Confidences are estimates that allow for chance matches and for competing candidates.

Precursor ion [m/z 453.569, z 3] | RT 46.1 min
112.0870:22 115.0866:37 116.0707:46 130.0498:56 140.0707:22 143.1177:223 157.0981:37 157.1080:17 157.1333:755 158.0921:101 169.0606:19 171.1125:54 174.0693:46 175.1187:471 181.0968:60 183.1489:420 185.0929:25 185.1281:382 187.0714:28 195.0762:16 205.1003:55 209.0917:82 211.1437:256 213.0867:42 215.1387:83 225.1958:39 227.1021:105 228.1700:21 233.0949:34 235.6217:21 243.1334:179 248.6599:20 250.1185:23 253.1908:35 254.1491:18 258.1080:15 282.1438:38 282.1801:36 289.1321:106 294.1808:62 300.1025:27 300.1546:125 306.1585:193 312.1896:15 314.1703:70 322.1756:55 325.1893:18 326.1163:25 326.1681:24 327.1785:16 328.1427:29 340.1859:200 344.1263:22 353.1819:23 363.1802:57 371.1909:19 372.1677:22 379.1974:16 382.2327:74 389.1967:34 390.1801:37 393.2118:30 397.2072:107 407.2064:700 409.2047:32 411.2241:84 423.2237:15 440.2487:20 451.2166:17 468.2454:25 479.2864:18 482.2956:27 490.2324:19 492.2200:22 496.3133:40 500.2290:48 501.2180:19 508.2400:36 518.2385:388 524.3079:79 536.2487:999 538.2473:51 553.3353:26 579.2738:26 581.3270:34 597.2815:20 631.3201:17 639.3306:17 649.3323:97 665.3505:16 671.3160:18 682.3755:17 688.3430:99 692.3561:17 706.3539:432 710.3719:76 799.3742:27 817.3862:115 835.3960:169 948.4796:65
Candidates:
1) ALEPLEGLETMR | confident
Elemental formula: C58H99N15O20S
Monoisotopic mass: 1357.6912 Da
Share of listed intensity explained: 83%
Protein: DNA-3-methyladenine glycosylase (MPG, P29372)
Observed mass: 1357.685 Da
Fragment ions: 112.0870: immonium R-NH3; 143.1177: int GL-CO; 157.1080: y1-H2O; 157.1333: a2; 158.0921: y1-NH3; 169.0606: int EG-H2O; 171.1125: int GL; 175.1187: y1; 183.1489: int PL-CO; 185.1281: b2; 187.0714: int EG; 205.1003: int TM-CO; 209.0917: int EP-H2O; 211.1437: int PL; 215.1387: int LE-CO; 227.1021: int EP; 233.0949: int TM; 243.1334: int LE; 282.1438: int LEG-H2O; 289.1321: y2-NH3; 300.1546: int LEG; 306.1585: y2; 314.1703: b3; 322.1756: int LEP-H2O; 340.1859: int LEP; 389.1967: y3-H2O; 390.1801: y3-NH3; 393.2118: b4-H2O; 397.2072: int PLEG; 407.2064: y3; 411.2241: b4; 496.3133: a5; 518.2385: y4-H2O; 524.3079: b5; 536.2487: y4; 579.2738: y10-NH3++; 631.3201: y5-H2O; 639.3306: int PLEGLE; 649.3323: y5; 682.3755: a7; 688.3430: y6-H2O; 692.3561: b7-H2O; 706.3539: y6; 710.3719: b7; 817.3862: y7-H2O; 835.3960: y7; 948.4796: y8

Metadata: Sample source (organism): Homo sapiens. Protease: trypsin. Fragmented using HCD.